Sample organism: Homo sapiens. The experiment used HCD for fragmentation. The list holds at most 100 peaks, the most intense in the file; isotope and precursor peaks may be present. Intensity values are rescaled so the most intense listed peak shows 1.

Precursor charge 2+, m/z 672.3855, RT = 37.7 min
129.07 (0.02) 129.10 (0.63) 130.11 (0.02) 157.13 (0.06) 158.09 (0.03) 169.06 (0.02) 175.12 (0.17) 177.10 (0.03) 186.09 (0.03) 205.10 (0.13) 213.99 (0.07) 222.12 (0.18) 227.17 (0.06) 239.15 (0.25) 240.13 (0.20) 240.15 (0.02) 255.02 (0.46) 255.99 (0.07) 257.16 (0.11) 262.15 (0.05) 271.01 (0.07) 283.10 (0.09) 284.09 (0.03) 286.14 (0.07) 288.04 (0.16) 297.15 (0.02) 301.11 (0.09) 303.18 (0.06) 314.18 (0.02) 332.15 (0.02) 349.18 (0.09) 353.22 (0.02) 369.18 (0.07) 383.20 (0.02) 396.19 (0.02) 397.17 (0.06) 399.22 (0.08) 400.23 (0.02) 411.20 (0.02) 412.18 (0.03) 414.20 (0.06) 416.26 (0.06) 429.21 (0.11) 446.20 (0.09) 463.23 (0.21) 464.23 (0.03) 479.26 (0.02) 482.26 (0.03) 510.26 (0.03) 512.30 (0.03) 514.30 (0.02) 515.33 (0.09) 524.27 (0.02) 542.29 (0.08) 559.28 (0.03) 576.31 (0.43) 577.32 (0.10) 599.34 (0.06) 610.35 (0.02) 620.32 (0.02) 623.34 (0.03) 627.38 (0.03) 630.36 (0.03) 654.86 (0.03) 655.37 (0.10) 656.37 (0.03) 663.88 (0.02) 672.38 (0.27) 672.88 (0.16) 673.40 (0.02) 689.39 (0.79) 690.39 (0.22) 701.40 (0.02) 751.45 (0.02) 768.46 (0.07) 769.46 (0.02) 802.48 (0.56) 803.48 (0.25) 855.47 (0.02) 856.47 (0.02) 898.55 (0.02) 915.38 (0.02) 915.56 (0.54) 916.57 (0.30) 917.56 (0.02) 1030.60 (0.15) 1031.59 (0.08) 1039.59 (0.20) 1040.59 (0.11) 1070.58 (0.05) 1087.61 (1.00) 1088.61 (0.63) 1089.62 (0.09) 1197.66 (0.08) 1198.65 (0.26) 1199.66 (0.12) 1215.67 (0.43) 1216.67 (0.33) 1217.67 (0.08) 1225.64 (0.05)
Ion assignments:
175.12	y1 +R
262.15	y2 +S
349.18	y3 +S
463.23	y4 +N
576.31	y5 +I
689.39	y6 +I
802.48	y7 +I
915.56	y8 +L
1030.60	y9 +D
1087.61	y10 +G
1215.67	y11 +Q
257.16	b2 +KQ
314.18	b3 +G
429.21	b4 +D
542.29	b5 +L
655.37	b6 +I
768.46	b7 +I
158.09	y1-NH3
332.15	y3-NH3
446.20	y4-NH3
559.28	y5-NH3
1070.58	y10-NH3
1197.66	y11-H2O
1198.65	y11-NH3
599.34	y11-H2O 2+
239.15	b2-H2O
240.13	b2-NH3
297.15	b3-NH3
411.20	b4-H2O
412.18	b4-NH3
514.30	a5
627.38	a6
663.88	prec-NH3 2+
672.38	prec 2+
186.09	int(QG)
227.17	int(LI)
286.14	int(GDL)
301.11	int(QGD)
399.22	int(GDLI)
414.20	int(QGDL)
240.15	b2-H2O isotope
400.23	int(GDLI) isotope
577.32	y5 isotope
656.37	b6 isotope
672.88	prec 2+ isotope
690.39	y6 isotope
769.46	b7 isotope
803.48	y7 isotope
916.57	y8 isotope
917.56	y8 2nd isotope
1088.61	y10 isotope
1089.62	y10 2nd isotope
1199.66	y11-NH3 isotope
1216.67	y11 isotope
1217.67	y11 2nd isotope
Interpretation: KQGDLIIINSSR
ID confidence: 0.99
Could also be: none in contention
Chemical formula: C57H102N18O19
Monoisotopic mass: 1342.7569 Da
Explained intensity: 73%
Cleavages seen: 11 of 11
Source protein: Probable imidazolonepropionase (AMDHD1, Q96NU7)
Protein positions: 387-398
Taxon: Homo sapiens
Precursor neutral mass: 1342.756 Da